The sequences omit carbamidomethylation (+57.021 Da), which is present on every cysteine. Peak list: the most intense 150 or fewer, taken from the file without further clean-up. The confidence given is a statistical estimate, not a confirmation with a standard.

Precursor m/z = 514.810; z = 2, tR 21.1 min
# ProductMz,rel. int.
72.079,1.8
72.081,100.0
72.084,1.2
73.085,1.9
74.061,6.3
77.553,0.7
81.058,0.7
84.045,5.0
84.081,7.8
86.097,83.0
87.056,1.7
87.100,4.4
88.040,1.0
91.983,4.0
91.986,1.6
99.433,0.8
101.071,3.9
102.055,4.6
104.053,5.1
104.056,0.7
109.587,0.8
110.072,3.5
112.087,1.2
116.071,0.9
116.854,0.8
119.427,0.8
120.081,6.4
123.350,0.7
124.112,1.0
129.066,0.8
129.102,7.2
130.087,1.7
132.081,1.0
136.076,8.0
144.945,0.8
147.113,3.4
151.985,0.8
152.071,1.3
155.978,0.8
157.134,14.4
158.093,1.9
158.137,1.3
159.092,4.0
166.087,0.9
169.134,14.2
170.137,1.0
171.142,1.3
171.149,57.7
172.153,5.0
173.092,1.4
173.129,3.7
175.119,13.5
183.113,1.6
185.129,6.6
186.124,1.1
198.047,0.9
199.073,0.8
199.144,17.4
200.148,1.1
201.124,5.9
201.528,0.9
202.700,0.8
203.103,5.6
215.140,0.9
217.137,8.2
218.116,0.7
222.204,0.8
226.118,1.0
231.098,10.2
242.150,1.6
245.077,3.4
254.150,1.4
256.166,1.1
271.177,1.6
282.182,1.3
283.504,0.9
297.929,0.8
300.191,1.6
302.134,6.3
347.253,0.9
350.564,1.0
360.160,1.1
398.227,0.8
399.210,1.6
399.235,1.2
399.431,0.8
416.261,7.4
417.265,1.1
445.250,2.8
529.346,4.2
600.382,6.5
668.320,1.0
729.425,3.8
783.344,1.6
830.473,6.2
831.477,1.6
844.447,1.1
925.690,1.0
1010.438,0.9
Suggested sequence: VVTEALGALR
Chance of being right: 0.99
Mods: none | Calculated mass: 1027.6026 Da | Bond coverage: 6 of 9 | Taxon: Vibrio anguillarum | Order taken from the database: G7-L9
Explained peaks: 72.081 is immonium V; 73.085 is immonium V isotope; 74.061 is immonium T; 84.045 is immonium E-H2O; 86.097 is immonium L/I; 87.100 is immonium L/I isotope; 101.071 is GA-CO internal; 102.055 is immonium E; 112.087 is immonium R-NH3; 129.066 is GA internal; 157.134 is AL-CO internal; 158.093 is y1-NH3; 158.137 is AL-CO internal isotope; 171.149 is a2; 172.153 is a2 isotope; 173.129 is VT-CO internal; 175.119 is y1; 183.113 is VT-H2O internal; 185.129 is AL internal; 199.144 is b2; 200.148 is b2 isotope; 201.124 is VT internal; 203.103 is TE-CO internal; 231.098 is TE internal; 242.150 is ALG internal; 271.177 is y2-NH3; 282.182 is b3-H2O; 300.191 is b3; 302.134 is TEA internal; 399.235 is y4-NH3; 416.261 is y4; 417.265 is y4 isotope; 529.346 is y5; 600.382 is y6; 729.425 is y7; 830.473 is y8; 831.477 is y8 isotope

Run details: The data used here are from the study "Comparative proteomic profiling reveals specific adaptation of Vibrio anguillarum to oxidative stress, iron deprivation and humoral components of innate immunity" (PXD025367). The specimen is from Vibrio anguillarum. Digestion of the proteins employed trypsin. Acquisition details: instrument Q Exactive, fragmentation HCD.